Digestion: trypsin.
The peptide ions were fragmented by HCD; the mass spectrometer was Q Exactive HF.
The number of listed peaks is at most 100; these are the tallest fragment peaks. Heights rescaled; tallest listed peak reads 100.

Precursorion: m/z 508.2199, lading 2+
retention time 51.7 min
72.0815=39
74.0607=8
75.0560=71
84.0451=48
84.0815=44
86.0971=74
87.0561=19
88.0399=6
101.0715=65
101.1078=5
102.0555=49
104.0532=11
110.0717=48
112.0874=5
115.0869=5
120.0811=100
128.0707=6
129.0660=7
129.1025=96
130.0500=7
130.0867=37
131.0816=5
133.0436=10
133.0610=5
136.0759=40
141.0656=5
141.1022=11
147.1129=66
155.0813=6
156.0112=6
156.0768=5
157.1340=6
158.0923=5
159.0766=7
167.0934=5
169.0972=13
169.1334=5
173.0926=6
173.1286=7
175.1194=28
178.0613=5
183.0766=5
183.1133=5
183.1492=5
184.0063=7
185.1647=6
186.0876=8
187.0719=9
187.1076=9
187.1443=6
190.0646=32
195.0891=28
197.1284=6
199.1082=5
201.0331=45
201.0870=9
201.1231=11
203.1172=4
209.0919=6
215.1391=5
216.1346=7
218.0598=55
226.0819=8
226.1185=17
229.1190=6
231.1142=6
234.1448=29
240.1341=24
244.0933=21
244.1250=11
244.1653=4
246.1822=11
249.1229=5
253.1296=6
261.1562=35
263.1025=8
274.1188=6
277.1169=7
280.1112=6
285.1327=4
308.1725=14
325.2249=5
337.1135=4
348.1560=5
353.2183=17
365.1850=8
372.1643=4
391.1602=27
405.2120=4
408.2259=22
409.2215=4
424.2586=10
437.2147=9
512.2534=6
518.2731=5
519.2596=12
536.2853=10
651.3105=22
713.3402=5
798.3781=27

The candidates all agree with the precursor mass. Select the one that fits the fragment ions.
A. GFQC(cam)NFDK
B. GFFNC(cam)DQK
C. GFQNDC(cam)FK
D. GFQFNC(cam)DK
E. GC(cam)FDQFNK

Answer: E
b and y ion matches: 1 for A, 1 for B, 1 for C, 1 for D and 7 for E.

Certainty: 0.99
Fragment ions:
- immonium Q-NH3, 84.05
- immonium K-NH3, 84.08
- immonium N, 87.06
- immonium D, 88.04
- immonium Q, 101.07
- immonium K, 101.11
- immonium F, 120.08
- y1-H2O+, 129.10
- y1-NH3+, 130.09
- immonium C(cam), 133.04
- y1+, 147.11
- a2+, 190.06
- b2+, 218.06
- y2+, 261.16
- internal FDQ, 391.16
- y3+, 408.23
- y4-H2O+, 518.27
- y4-NH3+, 519.26
- y4+, 536.29
- y5+, 651.31
- y6+, 798.38